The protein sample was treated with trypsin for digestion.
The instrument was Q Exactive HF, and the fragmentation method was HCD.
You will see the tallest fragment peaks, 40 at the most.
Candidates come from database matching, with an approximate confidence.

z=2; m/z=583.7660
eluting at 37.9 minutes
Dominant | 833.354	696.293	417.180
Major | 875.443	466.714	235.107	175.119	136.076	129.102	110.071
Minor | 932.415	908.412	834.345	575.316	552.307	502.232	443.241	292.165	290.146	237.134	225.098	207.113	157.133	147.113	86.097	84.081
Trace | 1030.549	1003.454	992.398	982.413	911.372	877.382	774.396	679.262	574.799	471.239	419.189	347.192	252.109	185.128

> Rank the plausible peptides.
{"YAVHNYEDR": "high, 99%"}

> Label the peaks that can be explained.
imm. H	110.071
imm. Y	136.076
y1	175.119
a2	207.113
b2	235.107
internal VH	237.134
internal HN	252.109
y2	290.146
y6^2	417.180
y3	419.189
a4	443.241
y7^2	466.714
b4	471.239
y8^2	502.232
y5-NH3	679.262
y5	696.293
y6	833.354
b7	877.382
y7	932.415
y8	1003.454

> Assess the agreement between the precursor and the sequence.
m/z (calc) = 583.7649; error = +1.9 ppm.

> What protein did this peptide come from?
NAD(P)-binding protein (JAZ07_22905, A0A9E4N7X0, Candidatus Thiodiazotropha), residues 520 to 528 (shared; other genes: 1).

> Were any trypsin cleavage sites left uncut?
The peptide contains none.

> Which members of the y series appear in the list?
y1, y2, y3, y5, y6, y7 and y8.